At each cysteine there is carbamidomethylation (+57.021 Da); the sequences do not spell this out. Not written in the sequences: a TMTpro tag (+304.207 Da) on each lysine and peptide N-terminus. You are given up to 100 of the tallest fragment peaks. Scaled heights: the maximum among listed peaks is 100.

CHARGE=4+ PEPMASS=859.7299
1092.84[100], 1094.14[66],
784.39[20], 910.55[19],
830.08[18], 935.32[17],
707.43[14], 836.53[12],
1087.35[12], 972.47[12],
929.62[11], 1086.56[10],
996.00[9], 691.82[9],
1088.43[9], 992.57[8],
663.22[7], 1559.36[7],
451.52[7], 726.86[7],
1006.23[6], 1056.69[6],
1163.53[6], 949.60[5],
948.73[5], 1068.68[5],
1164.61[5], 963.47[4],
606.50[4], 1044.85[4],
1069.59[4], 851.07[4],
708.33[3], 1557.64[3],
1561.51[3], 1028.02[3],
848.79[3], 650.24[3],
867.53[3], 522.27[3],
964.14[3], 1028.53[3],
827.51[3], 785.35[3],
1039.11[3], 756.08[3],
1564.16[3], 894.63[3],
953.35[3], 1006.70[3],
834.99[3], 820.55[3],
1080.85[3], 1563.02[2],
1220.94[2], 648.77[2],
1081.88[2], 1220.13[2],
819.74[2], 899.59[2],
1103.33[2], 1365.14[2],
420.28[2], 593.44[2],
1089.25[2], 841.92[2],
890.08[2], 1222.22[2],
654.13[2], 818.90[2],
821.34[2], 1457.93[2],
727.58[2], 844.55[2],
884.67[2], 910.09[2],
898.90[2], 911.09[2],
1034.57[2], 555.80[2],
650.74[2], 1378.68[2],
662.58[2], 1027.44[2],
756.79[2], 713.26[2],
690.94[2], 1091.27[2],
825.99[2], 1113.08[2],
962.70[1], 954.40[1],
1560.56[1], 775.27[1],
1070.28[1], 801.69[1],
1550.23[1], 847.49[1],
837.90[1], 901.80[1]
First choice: DKEETIQDTQEEKLEGGAAK
Conf.: near certain, 99%
Calculated monoisotopic mass: 3434.8887 Da; Mass error: +0.5 ppm; Share of listed intensity explained: 49%; Protein's organism: Mus musculus
Fragment matches: 420.28 [b1+], 451.52 [y1+], 522.27 [y2+], 593.44 [y3+], 691.82 [y8++], 707.43 [y5+], 708.33 [y5+ M+1], 784.39 [b8++], 820.55 [y10++], 830.08 [b13+++], 836.53 [y6+], 910.55 [b15+++], 929.62 [b16+++], 935.32 [y12++], 949.60 [y7+], 972.47 [b18+++], 992.57 [y13++], 996.00 [b19+++], 1028.02 [b12++], 1056.69 [y14++], 1092.84 [b4-H2O+]

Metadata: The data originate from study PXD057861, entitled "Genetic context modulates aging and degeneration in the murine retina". Origin (species): Mus musculus. Recorded for this sample: material: retina; mixed conditions: nine mouse strains at 4, 12 and 18 months, both sexes, plus pooled carrier channel. Protein digestion was performed with trypsin. Instrument: Orbitrap Eclipse, CID. Fragment tolerance: 0.5 m/z.